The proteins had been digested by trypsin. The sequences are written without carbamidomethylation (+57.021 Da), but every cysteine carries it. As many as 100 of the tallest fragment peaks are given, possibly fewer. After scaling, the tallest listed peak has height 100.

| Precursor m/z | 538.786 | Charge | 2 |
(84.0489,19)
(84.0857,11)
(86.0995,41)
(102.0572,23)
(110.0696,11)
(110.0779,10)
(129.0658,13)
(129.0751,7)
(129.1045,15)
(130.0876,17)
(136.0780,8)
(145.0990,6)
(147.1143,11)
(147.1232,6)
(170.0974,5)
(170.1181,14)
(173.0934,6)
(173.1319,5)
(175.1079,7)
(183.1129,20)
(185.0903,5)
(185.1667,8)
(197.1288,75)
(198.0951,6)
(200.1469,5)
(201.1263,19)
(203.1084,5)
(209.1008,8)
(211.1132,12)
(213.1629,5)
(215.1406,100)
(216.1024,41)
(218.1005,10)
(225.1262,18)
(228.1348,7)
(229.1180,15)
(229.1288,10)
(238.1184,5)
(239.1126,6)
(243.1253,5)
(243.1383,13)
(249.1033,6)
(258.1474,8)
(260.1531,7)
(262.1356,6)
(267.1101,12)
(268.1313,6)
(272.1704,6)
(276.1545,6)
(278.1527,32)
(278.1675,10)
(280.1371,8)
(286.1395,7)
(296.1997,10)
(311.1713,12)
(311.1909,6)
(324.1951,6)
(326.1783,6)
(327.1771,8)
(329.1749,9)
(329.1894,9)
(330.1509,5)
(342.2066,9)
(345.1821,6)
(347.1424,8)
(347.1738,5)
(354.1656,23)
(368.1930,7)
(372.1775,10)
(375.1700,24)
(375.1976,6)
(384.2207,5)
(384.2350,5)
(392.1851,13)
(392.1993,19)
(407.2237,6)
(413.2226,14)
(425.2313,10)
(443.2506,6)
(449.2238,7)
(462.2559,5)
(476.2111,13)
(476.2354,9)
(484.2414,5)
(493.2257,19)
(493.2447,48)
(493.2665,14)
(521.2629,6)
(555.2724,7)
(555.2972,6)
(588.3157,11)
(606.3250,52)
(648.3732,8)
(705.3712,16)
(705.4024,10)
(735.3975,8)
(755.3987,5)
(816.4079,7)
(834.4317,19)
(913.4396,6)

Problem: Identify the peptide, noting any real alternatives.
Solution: EIEVITNMK
How sure: high
Close rivals: none

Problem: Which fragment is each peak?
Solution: a2 215.1406, y5 606.3250, y4 493.2447, y2 278.1527, y3-NH3 375.1700, b3-H2O 354.1656, y3 392.1993, y7 834.4317, b2-H2O 225.1262, y1-NH3 130.0876, y4-NH3 476.2111, b2 243.1383, y1 147.1143, y5-H2O 588.3157, y6 705.4024, b3 372.1775, b8-NH3 913.4396, int. EVIT 443.2506, y4-H2O^2+ 238.1184

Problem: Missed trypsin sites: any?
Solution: Missed cleavages: none.